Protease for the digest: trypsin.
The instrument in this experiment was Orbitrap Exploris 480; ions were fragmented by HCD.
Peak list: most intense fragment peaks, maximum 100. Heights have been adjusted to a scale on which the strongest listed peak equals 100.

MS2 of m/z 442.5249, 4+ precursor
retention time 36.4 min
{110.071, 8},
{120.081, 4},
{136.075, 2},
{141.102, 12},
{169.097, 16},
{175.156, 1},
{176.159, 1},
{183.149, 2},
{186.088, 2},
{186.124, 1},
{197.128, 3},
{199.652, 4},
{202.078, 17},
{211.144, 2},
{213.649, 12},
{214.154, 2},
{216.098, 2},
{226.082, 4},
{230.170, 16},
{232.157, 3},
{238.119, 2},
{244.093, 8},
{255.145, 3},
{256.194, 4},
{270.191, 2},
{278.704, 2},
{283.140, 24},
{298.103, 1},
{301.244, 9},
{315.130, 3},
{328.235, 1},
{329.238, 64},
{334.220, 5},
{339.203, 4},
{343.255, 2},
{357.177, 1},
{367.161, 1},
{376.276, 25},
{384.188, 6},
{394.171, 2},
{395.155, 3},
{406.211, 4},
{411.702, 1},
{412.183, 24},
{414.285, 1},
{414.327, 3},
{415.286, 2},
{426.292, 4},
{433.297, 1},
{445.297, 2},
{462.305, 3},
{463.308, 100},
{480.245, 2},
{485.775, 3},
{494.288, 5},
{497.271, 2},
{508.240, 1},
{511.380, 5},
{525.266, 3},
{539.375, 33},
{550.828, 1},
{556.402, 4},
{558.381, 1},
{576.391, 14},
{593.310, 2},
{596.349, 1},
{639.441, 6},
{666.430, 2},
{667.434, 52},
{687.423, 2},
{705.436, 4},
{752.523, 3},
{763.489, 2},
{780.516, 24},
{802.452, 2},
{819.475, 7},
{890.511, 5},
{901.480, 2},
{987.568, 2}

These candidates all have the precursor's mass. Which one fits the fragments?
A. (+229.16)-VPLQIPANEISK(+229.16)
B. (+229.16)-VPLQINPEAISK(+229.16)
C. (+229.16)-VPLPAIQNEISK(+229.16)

(+229.16)-VPLQIPANEISK(+229.16), option A.

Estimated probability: 0.99
Labelled peaks: internal PA-CO at 141.102, internal PA at 169.097, internal PL-CO at 183.149, internal AN at 186.088, internal PL at 211.144, internal NE-CO at 216.098, internal NE-H2O at 226.082, cleaved tag at 230.170, y2^2 at 232.157, internal NE at 244.093, internal PAN at 283.140, a1 at 301.244, internal ANE at 315.130, b1 at 329.238, internal PLQ at 339.203, internal NEI at 357.177, y1 at 376.276, internal PANE at 412.183, b2 at 426.292, y2-H2O at 445.297, y2 at 463.308, y7-NH3^2 at 485.775, y7^2 at 494.288, a3 at 511.380, internal PANEI at 525.266, b3 at 539.375, y8^2 at 550.828, y3-H2O at 558.381, y3 at 576.391, a4 at 639.441, b4 at 667.434, y4-H2O at 687.423, y4 at 705.436, a5 at 752.523, b5-NH3 at 763.489, b5 at 780.516, y5-NH3 at 802.452, y5 at 819.475, y6 at 890.511, y7 at 987.568